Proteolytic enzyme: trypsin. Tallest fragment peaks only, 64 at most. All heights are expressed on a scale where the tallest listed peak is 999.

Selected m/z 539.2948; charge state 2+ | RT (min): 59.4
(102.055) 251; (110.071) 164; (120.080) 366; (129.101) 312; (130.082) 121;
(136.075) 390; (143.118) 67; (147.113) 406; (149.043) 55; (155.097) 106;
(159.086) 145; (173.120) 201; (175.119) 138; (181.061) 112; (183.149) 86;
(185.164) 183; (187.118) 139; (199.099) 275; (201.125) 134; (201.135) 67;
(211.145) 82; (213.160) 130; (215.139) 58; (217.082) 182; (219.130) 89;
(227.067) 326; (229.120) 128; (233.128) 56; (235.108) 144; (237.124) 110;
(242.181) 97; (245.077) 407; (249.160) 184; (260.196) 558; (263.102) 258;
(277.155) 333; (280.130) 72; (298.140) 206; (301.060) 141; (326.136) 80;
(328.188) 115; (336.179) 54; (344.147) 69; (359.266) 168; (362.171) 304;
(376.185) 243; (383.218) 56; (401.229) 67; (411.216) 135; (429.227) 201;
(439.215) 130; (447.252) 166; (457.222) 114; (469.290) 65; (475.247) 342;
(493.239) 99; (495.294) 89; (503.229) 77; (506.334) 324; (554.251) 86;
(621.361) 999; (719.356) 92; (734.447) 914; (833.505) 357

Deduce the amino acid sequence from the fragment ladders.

The precursor's neutral mass is 1076.575 Da, given m/z 539.2948 and charge 2+.

y series, C-terminal end first, starting from the mass of water plus a proton (19.018):
y1 147.113: +128.095 = K
y2 260.196: +113.083 = L/I
y3 359.266: +99.070 = V
y4 506.334: +147.068 = F
y5 621.361: +115.027 = D
y6 734.447: +113.086 = L/I
y7 833.505: +99.058 = V
Subtracting the last y ion from MH+: 244.08 = maybe D + E, or M(+15.99) + P; order not shown

b ladder as read from the N-terminus, with a proton (1.007) as the base:
b2 245.077: +244.070 = maybe D + E, or M(+15.99) + P; order not shown
b3 344.147: +99.070 = V
b4 457.222: +113.075 = L/I

These steps get as far as [244.070 Da]VLDFVLK, leaving the gaps open. Read L as L or I.

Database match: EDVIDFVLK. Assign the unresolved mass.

ED accounts for the 244.070 gap (calc. 244.070).
The peptide's calculated mass is 1076.575 Da.

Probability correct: 99%
Fragment ions: 102.055 a1, 120.080 immonium F, 129.101 y1-H2O, 147.113 y1, 185.164 VI-CO internal, 201.125 ID-CO internal, 213.160 VI internal, 217.082 a2, 227.067 b2-H2O, 229.120 ID internal, 235.108 DF-CO internal, 245.077 b2, 260.196 y2, 263.102 DF internal, 326.136 b3-H2O, 328.188 DVI internal, 344.147 b3, 359.266 y3, 362.171 DFV internal, 376.185 IDF internal, 439.215 b4-H2O, 457.222 b4, 506.334 y4, 554.251 b5-H2O, 621.361 y5, 734.447 y6, 833.505 y7